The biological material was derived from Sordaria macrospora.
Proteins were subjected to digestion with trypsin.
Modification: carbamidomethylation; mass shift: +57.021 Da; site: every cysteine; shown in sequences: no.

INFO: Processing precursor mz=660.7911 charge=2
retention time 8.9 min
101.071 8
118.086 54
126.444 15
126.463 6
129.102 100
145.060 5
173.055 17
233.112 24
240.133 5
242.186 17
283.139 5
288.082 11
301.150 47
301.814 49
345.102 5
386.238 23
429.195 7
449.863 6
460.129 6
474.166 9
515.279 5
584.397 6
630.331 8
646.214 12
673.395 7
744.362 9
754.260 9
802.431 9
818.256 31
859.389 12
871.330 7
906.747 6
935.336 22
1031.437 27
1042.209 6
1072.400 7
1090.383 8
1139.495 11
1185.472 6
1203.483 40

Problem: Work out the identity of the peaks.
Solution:
118.09	y1
233.11	y2
242.19	b2
288.08	int DGD
345.10	int DGDG
386.24	b4
474.17	int PM[+15.9949]ND
630.33	b6
646.21	int PM[+15.9949]NDGD
744.36	b7
859.39	b8
935.34	y9
1031.44	b10
1139.50	b12-CH4SO
1185.47	b12-H2O
1203.48	b12

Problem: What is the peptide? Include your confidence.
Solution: IKGSPM[+15.9949]NDGDGDV
Estimated probability: 0.99
Alternative assignments: none found

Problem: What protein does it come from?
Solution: Uncharacterized protein (SMACR_02922, A0A8S9A369), residues 120 to 132.

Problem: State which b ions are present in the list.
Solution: b2, b4, b6, b7, b8, b10 and b12.